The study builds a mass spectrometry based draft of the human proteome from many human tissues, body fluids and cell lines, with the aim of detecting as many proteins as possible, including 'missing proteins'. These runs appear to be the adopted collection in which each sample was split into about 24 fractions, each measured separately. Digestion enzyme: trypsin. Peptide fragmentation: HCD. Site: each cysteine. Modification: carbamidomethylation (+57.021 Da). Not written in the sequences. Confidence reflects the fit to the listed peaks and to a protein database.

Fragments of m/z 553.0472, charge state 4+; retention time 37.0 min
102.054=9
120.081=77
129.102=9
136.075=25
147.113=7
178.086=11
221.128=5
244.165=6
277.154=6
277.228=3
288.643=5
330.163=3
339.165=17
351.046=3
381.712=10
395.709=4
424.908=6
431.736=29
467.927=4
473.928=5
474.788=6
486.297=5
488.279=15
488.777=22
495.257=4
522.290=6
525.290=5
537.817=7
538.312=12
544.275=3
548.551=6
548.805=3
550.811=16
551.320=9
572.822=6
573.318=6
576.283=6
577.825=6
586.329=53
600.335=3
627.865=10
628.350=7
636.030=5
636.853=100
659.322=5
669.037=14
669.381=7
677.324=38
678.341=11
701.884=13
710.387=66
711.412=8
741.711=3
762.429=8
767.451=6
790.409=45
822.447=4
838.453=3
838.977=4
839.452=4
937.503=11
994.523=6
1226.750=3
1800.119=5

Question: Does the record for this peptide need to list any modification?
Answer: Yes, this peptide has acetylation on the N-terminus.

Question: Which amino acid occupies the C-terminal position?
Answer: It is lysine (K).

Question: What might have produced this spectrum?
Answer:
- [Acetyl]-YVRDTLFTAESGTRRGIPK	99%

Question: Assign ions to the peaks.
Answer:
147.113: y1+
244.165: y2+
486.297: y9++
550.811: y10++
586.329: y11++
636.853: y12++
424.908: y12+++
710.387: y13++
473.928: y13+++
576.283: b4+
288.643: b4++
677.324: b5+
339.165: b5++
790.409: b6+
395.709: b6++
129.102: y1-H2O+
577.825: y11-NH3++
628.350: y12-NH3++
701.884: y13-NH3++
659.322: b5-H2O+
330.163: b5-H2O++
178.086: a1+
277.154: a2+
548.551: prec-H2O++++
102.054: imm. E
120.081: imm. F
136.075: imm. Y
548.805: prec-H2O++++ iso1